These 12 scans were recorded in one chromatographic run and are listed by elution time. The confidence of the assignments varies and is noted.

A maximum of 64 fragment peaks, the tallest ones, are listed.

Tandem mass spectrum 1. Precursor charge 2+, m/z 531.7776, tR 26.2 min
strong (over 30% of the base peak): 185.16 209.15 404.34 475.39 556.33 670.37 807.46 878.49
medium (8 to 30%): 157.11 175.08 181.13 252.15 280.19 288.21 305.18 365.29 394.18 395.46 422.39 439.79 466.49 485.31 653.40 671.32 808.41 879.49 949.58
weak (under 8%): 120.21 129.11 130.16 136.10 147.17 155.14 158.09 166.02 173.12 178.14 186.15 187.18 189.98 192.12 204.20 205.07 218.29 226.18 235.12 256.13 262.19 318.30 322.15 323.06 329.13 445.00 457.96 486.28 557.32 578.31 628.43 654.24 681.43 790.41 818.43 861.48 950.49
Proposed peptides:
#1 IAAHNAYFR - 0.99
Modifications: none; Monoisotopic mass: 1061.5407 Da; Explained intensity: 71%; Observed mass: 1061.541 Da; Order not shown by the fragments: none
Fragment annotation: y5 = 670.37; y6 2+ = 404.34; y7 = 878.49; b2 = 185.16; y8 2+ = 475.39; y4 = 556.33; y6 = 807.46; y7 2+ = 439.79; y1-H2O or a2 = 157.11; y1 = 175.08; y5 isotope = 671.32; y8 = 949.58; y3 = 485.31; y2-NH3 = 305.18; y6 isotope = 808.41; y7 isotope = 879.49; y5-NH3 = 653.40; a4 = 365.29; y4 isotope = 557.32; imm(Y) = 136.10; y2 = 322.15; y8 isotope = 950.49; b3 = 256.13; y7-NH3 = 861.48; imm(F) = 120.21; b6 = 578.31; y6-NH3 = 790.41; y5-NH3 isotope = 654.24

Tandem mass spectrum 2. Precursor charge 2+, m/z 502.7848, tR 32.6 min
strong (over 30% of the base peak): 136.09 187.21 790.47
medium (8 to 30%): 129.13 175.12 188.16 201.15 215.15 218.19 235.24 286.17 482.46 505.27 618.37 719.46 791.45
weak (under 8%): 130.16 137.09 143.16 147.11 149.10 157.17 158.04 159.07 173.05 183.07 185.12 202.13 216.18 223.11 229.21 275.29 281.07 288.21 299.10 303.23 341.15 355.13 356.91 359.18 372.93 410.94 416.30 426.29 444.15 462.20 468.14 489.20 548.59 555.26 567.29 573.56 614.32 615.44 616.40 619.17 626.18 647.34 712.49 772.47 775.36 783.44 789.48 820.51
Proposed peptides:
#1 TLATLSAEAK - 0.99
Modifications: none; Monoisotopic mass: 1003.5550 Da; Explained intensity: 49%; Observed mass: 1003.555 Da; Order not shown by the fragments: T1-L2, S6-E8
Fragment annotation: a2 = 187.21; y8 = 790.47; b2 = 215.15; y2-NH3 = 201.15; y1-H2O = 129.13; y5 = 505.27; y6 = 618.37; y8 isotope = 791.45; b3 = 286.17; y2 = 218.19; y7 = 719.46; b5-H2O = 482.46; y1 = 147.11; a4 = 359.18; y8-H2O = 772.47

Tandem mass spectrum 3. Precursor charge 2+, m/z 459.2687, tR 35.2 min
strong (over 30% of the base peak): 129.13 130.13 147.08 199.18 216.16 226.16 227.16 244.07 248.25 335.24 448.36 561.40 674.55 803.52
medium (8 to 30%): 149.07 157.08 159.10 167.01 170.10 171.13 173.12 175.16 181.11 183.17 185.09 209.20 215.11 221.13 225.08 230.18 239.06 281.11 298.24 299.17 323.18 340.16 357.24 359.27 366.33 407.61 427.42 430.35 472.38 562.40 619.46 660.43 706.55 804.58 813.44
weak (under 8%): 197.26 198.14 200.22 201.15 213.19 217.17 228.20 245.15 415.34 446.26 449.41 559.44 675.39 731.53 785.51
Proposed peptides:
#1 NELIISTK - 0.99
Modifications: none; Monoisotopic mass: 916.5229 Da; Explained intensity: 56%; Observed mass: 916.523 Da; Order not shown by the fragments: none
Fragment annotation: y1-H2O = 129.13; y3 = 335.24; y4 = 448.36; y5 = 561.40; a2 = 216.16; y7 = 803.52; b2 = 244.07; y2 = 248.25; b2-NH3 = 227.16; b2-H2O = 226.16; y6 = 674.55; y1 = 147.08; y7 isotope = 804.58; b3 = 357.24; y2-H2O = 230.18; b3-NH3 = 340.16; y4-H2O = 430.35; y5 isotope = 562.40; y4 isotope = 449.41; y7-H2O = 785.51; y6 isotope = 675.39

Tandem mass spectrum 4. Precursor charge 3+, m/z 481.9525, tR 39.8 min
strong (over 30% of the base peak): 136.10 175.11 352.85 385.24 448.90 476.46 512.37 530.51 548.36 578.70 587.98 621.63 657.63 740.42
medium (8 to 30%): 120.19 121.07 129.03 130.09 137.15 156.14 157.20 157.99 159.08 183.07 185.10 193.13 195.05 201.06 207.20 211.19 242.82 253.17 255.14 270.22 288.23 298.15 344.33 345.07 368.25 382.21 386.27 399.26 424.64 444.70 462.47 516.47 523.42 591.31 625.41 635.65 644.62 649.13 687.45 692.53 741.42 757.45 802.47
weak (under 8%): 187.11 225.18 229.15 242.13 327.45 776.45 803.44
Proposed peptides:
#1 LRELIDRYPLR - 0.99
Modifications: none; Monoisotopic mass: 1442.8358 Da; Explained intensity: 57%; Observed mass: 1442.836 Da; Order not shown by the fragments: L1-R2
Fragment annotation: y5 2+ = 352.85; y1 = 175.11; imm(Y) = 136.10; b8 2+ = 530.51; y9 2+ = 587.98; b7 2+ = 448.90; y3 = 385.24; b6 = 740.42; y4 = 548.36; b9 2+ = 578.70; b4 = 512.37; b2-NH3 = 253.17; y8 2+ = 523.42; b10 2+ = 635.65; y3-NH3 = 368.25; b5 = 625.41; b3 = 399.26; b6 isotope = 741.42; y2 = 288.23; b3-NH3 = 382.21; y3 isotope = 386.27; b2 = 270.22; y3 2+ = 193.13; a2 = 242.13

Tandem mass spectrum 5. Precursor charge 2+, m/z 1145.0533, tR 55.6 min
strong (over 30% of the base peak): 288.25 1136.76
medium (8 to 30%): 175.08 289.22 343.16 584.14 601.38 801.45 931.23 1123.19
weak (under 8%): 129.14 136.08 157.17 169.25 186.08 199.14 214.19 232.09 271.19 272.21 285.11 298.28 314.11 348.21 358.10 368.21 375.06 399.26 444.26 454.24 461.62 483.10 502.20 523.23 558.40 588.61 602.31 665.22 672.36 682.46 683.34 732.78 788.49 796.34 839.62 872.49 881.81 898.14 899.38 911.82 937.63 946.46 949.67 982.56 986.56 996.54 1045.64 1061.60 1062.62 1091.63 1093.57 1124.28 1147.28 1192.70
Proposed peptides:
#1 RGEPLENAETVYEAEPTDIR - 0.99
Modifications: none; Monoisotopic mass: 2288.0921 Da; Explained intensity: 45%; Observed mass: 2288.092 Da; Order not shown by the fragments: R1-G2, P4-E6, A8-E9, Y12-E13, A14-E15, P16-D18
Fragment annotation: y2 = 288.25; y1 = 175.08; y5 = 601.38; b3 = 343.16; y7 = 801.45; a1 = 129.14; y2-NH3 = 271.19; imm(Y) = 136.08; b2 = 214.19; y5 isotope = 602.31; y9 = 1093.57; b7 = 796.34; a2 = 186.08; b9 = 996.54; y1-H2O = 157.17; b6 = 682.46; y10 = 1192.70

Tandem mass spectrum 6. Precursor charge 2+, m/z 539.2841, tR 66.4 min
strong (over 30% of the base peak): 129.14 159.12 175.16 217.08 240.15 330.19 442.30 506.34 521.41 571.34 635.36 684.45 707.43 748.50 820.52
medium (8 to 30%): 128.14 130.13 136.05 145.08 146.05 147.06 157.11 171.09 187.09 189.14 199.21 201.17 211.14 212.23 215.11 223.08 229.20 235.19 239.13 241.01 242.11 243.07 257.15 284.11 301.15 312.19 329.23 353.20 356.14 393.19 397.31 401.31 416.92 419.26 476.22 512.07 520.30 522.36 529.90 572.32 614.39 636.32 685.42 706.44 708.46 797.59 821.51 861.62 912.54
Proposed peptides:
#1 TDLLELAM[+15.9949]R - 0.99
Modifications: oxidation on M8; Monoisotopic mass: 1076.5536 Da; Explained intensity: 27%; Observed mass: 1076.554 Da; Order not shown by the fragments: T1-D2, A7-M8
Fragment annotation: b2 = 217.08; y5 = 635.36; y1 = 175.16; b3 = 330.19; y6 = 748.50; y4 = 506.34; a2 = 189.14; y3 = 393.19; y5 isotope = 636.32; b3-H2O = 312.19; y7 = 861.62; y1-H2O = 157.11

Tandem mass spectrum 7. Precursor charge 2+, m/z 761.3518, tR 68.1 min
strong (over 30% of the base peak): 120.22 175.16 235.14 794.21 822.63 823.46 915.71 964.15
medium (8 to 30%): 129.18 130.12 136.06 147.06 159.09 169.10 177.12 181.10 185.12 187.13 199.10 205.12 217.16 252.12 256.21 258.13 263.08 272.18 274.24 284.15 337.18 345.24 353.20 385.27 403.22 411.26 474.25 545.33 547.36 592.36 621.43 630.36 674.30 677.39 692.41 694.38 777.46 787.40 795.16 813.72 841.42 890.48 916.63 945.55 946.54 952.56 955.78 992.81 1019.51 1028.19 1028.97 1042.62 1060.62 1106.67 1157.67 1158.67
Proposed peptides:
#1 FGFSEIM[+15.9949]M[+15.9949]GTLEK - 0.90
Modifications: oxidation on M7 and oxidation on M8; Monoisotopic mass: 1520.6891 Da; Explained intensity: 13%; Observed mass: 1520.689 Da; Order not shown by the fragments: F1-G2, F3-I6, G9-E12
Fragment annotation: y1-H2O = 129.18; b2 = 205.12; y7 = 841.42; y1 = 147.06; y2-H2O = 258.13; y5 = 547.36; b2-H2O = 187.13; y6 = 694.38; a2 = 177.12; a4 = 411.26

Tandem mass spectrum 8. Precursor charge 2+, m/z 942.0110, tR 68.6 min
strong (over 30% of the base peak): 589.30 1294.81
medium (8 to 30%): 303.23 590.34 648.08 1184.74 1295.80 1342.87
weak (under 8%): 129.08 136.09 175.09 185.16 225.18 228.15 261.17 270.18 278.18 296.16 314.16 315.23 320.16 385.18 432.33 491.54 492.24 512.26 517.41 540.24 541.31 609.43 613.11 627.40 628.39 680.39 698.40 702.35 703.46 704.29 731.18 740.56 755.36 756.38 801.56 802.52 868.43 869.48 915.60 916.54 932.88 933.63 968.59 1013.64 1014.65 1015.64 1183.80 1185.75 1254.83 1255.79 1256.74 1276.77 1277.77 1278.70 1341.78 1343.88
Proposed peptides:
#1 YRPGDPPLAGSLLIGGSGR - 0.90
Modifications: none; Monoisotopic mass: 1882.0061 Da; Explained intensity: 58%; Observed mass: 1882.007 Da; Order not shown by the fragments: Y1-R2, P3-D5, P6-G18
Fragment annotation: b5 = 589.30; y14 = 1294.81; y14 isotope = 1295.80; b5 isotope = 590.34; b2-NH3 = 303.23; y14 2+ = 648.08; b2 = 320.16; y1 = 175.09; y14-NH3 = 1277.77; y14-H2O = 1276.77; a8 = 868.43; y14-NH3 isotope = 1278.70

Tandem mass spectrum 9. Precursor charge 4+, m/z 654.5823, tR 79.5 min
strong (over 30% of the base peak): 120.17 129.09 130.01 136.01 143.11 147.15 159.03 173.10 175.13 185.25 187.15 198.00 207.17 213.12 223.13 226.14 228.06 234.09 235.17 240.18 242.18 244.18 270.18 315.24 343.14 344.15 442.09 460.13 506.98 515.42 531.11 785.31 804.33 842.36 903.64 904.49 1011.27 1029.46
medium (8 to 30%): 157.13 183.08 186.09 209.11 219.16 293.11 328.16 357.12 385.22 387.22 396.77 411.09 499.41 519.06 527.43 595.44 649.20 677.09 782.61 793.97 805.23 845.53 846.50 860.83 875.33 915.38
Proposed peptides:
#1 VLDGAVAVFDGKEGVEPQSEQVWR - 0.90
Modifications: none; Monoisotopic mass: 2614.3027 Da; Explained intensity: 31%; Observed mass: 2614.300 Da; Order not shown by the fragments: V1-L2, A5-E16, S19-Q21, V22-W23
Fragment annotation: y6 = 804.33; imm(W) = 159.03; a2 = 185.25; y2-H2O = 343.14; y8 = 1029.46; b2 = 213.12; y1 = 175.13; y3 = 460.13; b17 2+ = 842.36; imm(F) = 120.17; y7-NH3 = 915.38; b3 = 328.16; y6 isotope = 805.23; a4 = 357.12; b4 = 385.22; y1-H2O = 157.13; b16 2+ = 793.97

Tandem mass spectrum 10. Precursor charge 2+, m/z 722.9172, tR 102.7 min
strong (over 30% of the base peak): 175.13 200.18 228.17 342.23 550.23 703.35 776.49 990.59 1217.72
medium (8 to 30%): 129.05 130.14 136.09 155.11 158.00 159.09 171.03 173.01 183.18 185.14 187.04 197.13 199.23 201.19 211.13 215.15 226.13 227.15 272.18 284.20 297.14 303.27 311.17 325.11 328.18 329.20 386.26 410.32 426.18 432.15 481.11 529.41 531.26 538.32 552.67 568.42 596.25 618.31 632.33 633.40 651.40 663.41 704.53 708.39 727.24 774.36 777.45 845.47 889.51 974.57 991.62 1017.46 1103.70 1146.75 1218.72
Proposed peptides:
#1 NINITILLFNNR - 0.99
Modifications: none; Monoisotopic mass: 1443.8198 Da; Explained intensity: 47%; Observed mass: 1443.820 Da; Order not shown by the fragments: N1-I2, F9-N11
Fragment annotation: a2 = 200.18; y8 = 990.59; y6 = 776.49; b2 = 228.17; y10 = 1217.72; b3 = 342.23; y1 = 175.13; y4 = 550.23; y7 = 889.51; y8 isotope = 991.62; y5 = 663.41; y9 = 1103.70; y10 isotope = 1218.72; b5-H2O = 538.32; y6 isotope = 777.45; b2-NH3 = 211.13; b6-H2O = 651.40; b3-NH3 = 325.11; y2-NH3 = 272.18

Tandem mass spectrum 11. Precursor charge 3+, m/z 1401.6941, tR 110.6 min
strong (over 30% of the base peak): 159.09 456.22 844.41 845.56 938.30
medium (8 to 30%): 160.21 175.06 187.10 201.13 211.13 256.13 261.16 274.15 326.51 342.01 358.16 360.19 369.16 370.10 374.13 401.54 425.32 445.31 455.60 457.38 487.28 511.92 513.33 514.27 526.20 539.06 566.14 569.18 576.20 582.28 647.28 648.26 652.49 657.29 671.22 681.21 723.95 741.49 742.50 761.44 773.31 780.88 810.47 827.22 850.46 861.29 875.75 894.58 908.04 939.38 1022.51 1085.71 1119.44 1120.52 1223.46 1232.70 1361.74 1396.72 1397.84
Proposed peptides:
#1 FPRDAAPDDLVVHQQDIQAVLNALWSAGAEGIQMQDQR - 0.40
Observed mass: 4202.060 Da
Fragment annotation: imm(W) = 159.09; y17 2+ or b25 3+ = 938.30; b15 2+ or y15 2+ = 845.56; y11 = 1232.70; b3 2+ = 201.13; y12 2+ = 652.49; y1 = 175.06

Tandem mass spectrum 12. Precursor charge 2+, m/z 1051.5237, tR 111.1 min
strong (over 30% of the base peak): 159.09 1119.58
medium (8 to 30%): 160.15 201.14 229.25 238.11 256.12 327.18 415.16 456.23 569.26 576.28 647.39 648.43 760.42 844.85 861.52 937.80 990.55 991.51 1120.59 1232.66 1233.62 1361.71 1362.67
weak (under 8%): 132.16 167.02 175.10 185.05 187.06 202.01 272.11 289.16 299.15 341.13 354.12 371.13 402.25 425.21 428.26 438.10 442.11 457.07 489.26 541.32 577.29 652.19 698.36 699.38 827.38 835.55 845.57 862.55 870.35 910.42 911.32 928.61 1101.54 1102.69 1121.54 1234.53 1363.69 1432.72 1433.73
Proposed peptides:
#1 DIWPSAAEIEETIASSINR - 0.99
Modifications: none; Monoisotopic mass: 2101.0328 Da; Explained intensity: 67%; Observed mass: 2101.033 Da; Order not shown by the fragments: D1-I2, P4-A6
Fragment annotation: imm(W) = 159.09; y10 = 1119.58; y6 = 647.39; y11 = 1232.66; y10 isotope = 1120.59; y9 = 990.55; y16 2+ = 844.85; y5 = 576.28; y11 isotope = 1233.62; y8 = 861.52; y17 2+ = 937.80; y9 isotope = 991.51; y6 isotope = 648.43; a2 = 201.14; y7 = 760.42; b3 = 415.16; b2 = 229.25; y12 = 1361.71; y4 = 489.26; y8 isotope = 862.55; y1 = 175.10; b8 = 870.35; y13 isotope = 1433.73; y13 = 1432.72; y2 = 289.16; y10-H2O = 1101.54; y5 isotope = 577.29; b6-H2O = 652.19; y10-H2O isotope = 1102.69; y2-NH3 = 272.11; y3 = 402.25

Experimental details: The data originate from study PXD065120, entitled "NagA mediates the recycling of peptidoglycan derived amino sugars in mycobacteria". The sample was sourced from Mycolicibacterium smegmatis. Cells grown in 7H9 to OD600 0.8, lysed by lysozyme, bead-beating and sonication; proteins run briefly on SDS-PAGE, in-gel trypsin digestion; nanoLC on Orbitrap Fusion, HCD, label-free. Cleaved with trypsin. Which instrument? Orbitrap Fusion. MS2 resolution: low (0.5 m/z tolerance).